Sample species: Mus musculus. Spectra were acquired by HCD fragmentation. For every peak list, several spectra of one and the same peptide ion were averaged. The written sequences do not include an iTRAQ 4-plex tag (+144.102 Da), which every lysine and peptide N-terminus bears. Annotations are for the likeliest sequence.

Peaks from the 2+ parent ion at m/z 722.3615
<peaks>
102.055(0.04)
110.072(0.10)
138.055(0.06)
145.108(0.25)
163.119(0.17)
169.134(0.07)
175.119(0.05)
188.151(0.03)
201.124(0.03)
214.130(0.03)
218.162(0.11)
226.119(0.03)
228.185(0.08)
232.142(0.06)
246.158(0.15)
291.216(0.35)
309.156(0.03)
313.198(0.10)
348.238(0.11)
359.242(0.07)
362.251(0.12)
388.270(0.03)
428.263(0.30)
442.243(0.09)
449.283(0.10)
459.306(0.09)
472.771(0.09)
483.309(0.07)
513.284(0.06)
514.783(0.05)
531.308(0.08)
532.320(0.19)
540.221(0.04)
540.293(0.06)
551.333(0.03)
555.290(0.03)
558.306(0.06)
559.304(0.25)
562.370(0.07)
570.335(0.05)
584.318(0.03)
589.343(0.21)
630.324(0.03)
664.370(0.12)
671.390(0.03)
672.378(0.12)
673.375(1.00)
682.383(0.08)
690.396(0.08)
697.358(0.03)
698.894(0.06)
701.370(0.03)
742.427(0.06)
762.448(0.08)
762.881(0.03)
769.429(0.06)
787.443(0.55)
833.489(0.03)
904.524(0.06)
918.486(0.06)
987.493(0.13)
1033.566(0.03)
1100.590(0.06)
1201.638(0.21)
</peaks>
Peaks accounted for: {"y1": 291.216, "y2": 348.238, "y4": 532.320, "y5": 589.343, "y6": 690.396, "y7": 787.443, "y8": 918.486, "b1": 246.158, "b2": 359.242, "y6-H2O": 672.378, "y7-H2O": 769.429, "y10-H3PO4": 1100.590, "b3-H3PO4": 428.263, "b4-H3PO4": 559.304, "a1": 218.162, "precursor-H3PO4^2": 673.375, "cleaved tag": 145.108}
Putative peptide: TLS[Phospho]MPTGPSGK
Probability correct: 0.99
Modified residues: phosphorylation on S3 | Theoretical neutral mass: 1442.7084 Da | Protein: Guanine nucleotide exchange factor subunit RIC1 (Ric1, Q69ZJ7) | Stretches of unproven order: P8-S9